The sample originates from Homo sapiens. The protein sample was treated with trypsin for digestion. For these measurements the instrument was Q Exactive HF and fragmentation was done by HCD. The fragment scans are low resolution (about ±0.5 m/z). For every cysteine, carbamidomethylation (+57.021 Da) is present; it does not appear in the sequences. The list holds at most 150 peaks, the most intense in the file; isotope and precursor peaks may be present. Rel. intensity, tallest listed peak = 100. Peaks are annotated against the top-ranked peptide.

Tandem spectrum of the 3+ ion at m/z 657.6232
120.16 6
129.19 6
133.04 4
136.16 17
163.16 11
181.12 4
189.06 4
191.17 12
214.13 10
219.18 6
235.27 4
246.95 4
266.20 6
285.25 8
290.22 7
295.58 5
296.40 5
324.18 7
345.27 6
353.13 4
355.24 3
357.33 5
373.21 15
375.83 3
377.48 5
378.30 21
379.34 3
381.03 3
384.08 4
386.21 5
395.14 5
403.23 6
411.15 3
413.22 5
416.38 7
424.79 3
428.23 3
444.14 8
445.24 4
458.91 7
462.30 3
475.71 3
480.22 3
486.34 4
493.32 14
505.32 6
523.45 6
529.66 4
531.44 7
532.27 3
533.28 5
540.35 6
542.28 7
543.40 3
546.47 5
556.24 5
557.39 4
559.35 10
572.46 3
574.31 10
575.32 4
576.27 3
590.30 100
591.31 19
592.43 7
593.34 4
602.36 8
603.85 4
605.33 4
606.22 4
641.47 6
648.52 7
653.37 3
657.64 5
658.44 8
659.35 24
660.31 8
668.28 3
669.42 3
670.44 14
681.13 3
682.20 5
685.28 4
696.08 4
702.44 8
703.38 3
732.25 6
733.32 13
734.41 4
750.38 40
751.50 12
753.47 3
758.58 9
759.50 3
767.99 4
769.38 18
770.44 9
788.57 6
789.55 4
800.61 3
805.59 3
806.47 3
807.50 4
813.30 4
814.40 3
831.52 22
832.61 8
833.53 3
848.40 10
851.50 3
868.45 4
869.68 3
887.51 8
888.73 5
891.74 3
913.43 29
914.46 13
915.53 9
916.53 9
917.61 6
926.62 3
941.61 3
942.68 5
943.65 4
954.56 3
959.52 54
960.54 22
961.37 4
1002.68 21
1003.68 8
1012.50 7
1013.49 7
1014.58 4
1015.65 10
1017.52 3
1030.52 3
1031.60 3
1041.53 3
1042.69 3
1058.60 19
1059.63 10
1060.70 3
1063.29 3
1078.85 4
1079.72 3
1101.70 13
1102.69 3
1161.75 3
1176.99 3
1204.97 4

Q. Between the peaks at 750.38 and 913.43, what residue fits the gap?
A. A gap of 163.05 fits tyrosine (Y), residue mass 163.06.

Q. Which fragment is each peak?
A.
m/z 120.16: Imm-F
m/z 136.16: Imm-Y
m/z 163.16: a1
m/z 191.17: b1
m/z 290.22: b2
m/z 378.30: y3
m/z 379.34: y3 iso1
m/z 493.32: y4
m/z 574.31: b4
m/z 575.32: b4 iso1
m/z 590.30: y5
m/z 591.31: y5 iso1
m/z 702.44: b5
m/z 703.38: b5 iso1
m/z 733.32: y6-NH3
m/z 734.41: y6-NH3 iso1
m/z 750.38: y6
m/z 751.50: y6 iso1
m/z 831.52: b6
m/z 832.61: b6 iso1
m/z 913.43: y7
m/z 914.46: y7 iso1
m/z 959.52: b7
m/z 960.54: b7 iso1
m/z 1012.50: y8
m/z 1058.60: b8
m/z 1059.63: b8 iso1

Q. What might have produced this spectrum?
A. {"[Carbamyl]-FVFHQEQVYCPDCAK": 0.90}

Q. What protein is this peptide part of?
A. Isoform 1 of Four and a half LIM domains protein 1 (FHL1, Q13642-1), residues 264 to 278; it is shared, with other genes numbering 2.